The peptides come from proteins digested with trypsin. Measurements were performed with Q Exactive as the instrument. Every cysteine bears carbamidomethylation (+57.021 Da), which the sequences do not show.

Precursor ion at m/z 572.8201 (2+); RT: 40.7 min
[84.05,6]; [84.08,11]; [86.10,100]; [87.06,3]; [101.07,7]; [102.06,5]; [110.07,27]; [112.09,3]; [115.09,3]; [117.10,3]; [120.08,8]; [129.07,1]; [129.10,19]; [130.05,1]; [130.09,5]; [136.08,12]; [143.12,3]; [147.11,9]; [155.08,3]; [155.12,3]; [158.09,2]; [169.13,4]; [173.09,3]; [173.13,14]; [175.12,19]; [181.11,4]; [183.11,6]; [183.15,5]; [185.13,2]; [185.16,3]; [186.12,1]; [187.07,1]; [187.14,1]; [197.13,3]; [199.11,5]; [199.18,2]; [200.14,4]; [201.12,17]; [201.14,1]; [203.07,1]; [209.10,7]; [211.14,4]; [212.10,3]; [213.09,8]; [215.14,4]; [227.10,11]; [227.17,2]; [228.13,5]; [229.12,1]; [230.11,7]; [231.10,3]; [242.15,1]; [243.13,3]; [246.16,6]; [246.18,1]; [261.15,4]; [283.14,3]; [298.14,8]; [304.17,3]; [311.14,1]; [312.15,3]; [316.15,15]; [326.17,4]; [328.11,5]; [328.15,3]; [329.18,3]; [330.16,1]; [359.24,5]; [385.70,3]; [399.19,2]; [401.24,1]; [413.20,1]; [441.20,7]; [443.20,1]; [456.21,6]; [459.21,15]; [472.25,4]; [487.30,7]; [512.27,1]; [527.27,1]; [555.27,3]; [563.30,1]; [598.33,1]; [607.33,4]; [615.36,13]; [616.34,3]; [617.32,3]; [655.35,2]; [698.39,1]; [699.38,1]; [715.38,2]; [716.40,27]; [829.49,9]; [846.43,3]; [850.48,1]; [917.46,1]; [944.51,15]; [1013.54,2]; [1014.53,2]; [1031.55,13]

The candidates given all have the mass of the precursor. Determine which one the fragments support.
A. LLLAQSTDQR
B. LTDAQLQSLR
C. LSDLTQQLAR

Which one? C, LSDLTQQLAR.

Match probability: 99%
What each peak is:
ion	m/z
immonium L/I	86.10
y_6	716.40
y_1	175.12
b_2	201.12
y_8	944.51
b_3	316.15
a_2	173.13
y_9	1031.55
y_5	615.36
y_7	829.49
b_3-H2O	298.14
y_4	487.30
immonium Q	101.07
int. TQ	230.11
b_2-H2O	183.11
y_2	246.16
immonium Q-NH3	84.05
y_3	359.24
int. LT	215.14
int. LT-H2O	197.13
int. TQ-H2O	212.10
int. DLT-H2O	312.15
immonium R-NH3	112.09
y_1-NH3	158.09
y_9-NH3	1014.53
int. LA	185.13
y_9-H2O	1013.54
int. DL	229.12
y_5-NH3	598.33
int. SD	203.07
int. DLT	330.16
int. QL	242.15
y_6-NH3	699.38
int. LT-CO	187.14
b_5-H2O	512.27